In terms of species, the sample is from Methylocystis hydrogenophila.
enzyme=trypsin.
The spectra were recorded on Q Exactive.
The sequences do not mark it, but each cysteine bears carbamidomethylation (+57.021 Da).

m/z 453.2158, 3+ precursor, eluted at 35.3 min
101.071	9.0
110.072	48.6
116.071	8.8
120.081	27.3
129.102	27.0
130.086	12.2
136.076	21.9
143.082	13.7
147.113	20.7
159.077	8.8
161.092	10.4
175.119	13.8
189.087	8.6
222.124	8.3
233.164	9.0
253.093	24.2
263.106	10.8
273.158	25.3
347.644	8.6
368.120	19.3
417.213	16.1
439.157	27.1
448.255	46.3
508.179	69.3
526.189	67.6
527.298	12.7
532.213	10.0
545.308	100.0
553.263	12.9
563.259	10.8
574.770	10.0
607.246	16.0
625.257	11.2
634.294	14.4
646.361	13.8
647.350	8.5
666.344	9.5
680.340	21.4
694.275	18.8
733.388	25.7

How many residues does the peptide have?
13 residues.

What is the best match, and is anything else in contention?
HDDASVSTPPGFK
How sure: 99%
Other possibilities: none in contention

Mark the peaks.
{"545.308": "y5", "508.179": "b5-H2O", "526.189": "b5", "110.072": "imm. H", "448.255": "y4", "120.081": "imm. F", "439.157": "b4", "129.102": "y1-H2O", "733.388": "y7", "273.158": "y5²⁺", "253.093": "b2", "147.113": "y1", "368.120": "b3", "694.275": "b7-H2O", "607.246": "b6-H2O", "646.361": "y6", "130.086": "y1-NH3", "625.257": "b6", "161.092": "int ST-CO", "159.077": "int AS", "347.644": "b7-H2O²⁺", "189.087": "int ST"}

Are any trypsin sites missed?
The peptide contains none.

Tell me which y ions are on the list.
y1, y4, y5, y6 and y7.

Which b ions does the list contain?
b2, b3, b4, b5 and b6.

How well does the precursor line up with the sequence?
We calculate m/z 453.2176, so the error is -4.0 ppm.